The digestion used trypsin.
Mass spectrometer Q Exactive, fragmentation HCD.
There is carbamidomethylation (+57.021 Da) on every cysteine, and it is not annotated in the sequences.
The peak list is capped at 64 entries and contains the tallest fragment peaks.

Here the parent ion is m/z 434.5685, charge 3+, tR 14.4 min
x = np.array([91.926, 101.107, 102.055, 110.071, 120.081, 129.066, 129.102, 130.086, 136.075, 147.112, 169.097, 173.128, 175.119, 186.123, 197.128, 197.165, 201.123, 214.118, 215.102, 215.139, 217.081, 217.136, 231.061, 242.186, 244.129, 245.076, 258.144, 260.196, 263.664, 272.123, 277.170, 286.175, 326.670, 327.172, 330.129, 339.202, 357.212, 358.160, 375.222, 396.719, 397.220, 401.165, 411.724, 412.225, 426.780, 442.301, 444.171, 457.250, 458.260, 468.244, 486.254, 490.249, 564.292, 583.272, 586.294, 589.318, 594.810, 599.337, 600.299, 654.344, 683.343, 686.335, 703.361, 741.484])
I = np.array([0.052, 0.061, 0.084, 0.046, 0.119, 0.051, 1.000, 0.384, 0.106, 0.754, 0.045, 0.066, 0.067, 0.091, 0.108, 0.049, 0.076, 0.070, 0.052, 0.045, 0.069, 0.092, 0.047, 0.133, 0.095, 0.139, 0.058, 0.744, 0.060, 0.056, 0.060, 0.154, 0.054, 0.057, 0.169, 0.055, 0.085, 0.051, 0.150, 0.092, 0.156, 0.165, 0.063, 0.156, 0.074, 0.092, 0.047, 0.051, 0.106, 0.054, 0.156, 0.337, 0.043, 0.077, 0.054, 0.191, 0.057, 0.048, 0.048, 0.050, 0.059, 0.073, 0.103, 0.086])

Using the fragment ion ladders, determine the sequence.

With m/z 434.5685 and charge 3+, the precursor has a neutral mass of 1300.684 Da.

The y series is read from the C-terminus and starts from water plus a proton (19.018):
y1 147.112: +128.094 = K
y2 260.196: +113.084 = L/I
y3 375.222: +115.026 = D
y4 490.249: +115.027 = D
y5 589.318: +99.069 = V
y6 703.361: +114.043 = N
The gap from the last y ion to the whole peptide (MH+) is 598.33, which corresponds to a stretch of undetermined residues

The b-ion series, read from the N-terminus, with a start of 1.007 (one proton):
b2 242.186: +241.179 = maybe K + L/I; order not shown
b3 357.212: +115.026 = D
b4 486.254: +129.042 = E
b5 599.337: +113.083 = L/I

Partial sequence: (241.179 Da)DELNVDDLK. Any L could be I.

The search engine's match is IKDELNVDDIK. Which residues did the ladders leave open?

Gap 241.179 -> IK (241.179)
Whole peptide: calculated 1300.687 Da, measured 1300.684.

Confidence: 99%
Ions assigned: y1-H2O+ (129.102), y1+ (147.112), y2+ (260.196), y1-NH3+ (130.086), y4+ (490.249), y5+ (589.318), internal VDD (330.129), b4+ (486.254), y3+ (375.222), internal DE (245.076), b2+ (242.186), a4+ (458.260), y6+ (703.361), internal KD (244.129), internal NV-CO (186.123), b3+ (357.212), Imm-E (102.055), y6-NH3+ (686.335), internal NV (214.118), internal DE-CO (217.081), Imm-K (101.107), y10++ (594.810), b3-H2O+ (339.202), y10-NH3++ (586.294), b4-H2O+ (468.244), internal VD (215.102), internal DEL (358.160), b5+ (599.337), internal DD (231.061), internal NVDD (444.171)